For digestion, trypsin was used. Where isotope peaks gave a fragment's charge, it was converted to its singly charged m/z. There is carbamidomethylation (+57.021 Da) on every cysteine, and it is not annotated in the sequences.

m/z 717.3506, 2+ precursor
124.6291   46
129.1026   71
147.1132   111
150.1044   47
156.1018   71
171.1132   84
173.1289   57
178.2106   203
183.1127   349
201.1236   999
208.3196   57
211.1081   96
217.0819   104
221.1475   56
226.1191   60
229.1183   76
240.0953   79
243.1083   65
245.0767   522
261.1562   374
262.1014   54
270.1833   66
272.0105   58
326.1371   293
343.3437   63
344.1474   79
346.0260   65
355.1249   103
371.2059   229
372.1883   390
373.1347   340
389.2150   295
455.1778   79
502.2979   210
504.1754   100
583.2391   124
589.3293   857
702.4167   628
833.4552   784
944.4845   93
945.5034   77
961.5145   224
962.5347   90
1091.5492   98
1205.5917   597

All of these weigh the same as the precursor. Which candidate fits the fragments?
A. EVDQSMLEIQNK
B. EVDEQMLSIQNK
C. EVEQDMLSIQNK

It's B: EVDEQMLSIQNK. The matched b and y ions number 7 for A, 11 for B and 9 for C.

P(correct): 99%
Matched peaks: 201.12 -> a2 | 589.33 -> y5 | 833.46 -> y7 | 702.42 -> y6 | 1205.59 -> y10 | 245.08 -> int(DE) | 372.19 -> y3-NH3 | 261.16 -> y2 | 373.13 -> int(DEQ) | 389.22 -> y3 | 326.14 -> b3-H2O | 371.21 -> y3-H2O | 961.51 -> y8 | 502.30 -> y4 | 583.24 -> b5-H2O | 147.11 -> y1 | 217.08 -> int(DE-CO) | 355.12 -> int(DEQ-H2O) | 504.18 -> int(DEQM) | 211.11 -> b2-H2O | 944.48 -> y8-NH3 | 455.18 -> b4-H2O | 344.15 -> b3 | 229.12 -> b2 | 129.10 -> y1-H2O | 243.11 -> int(QN)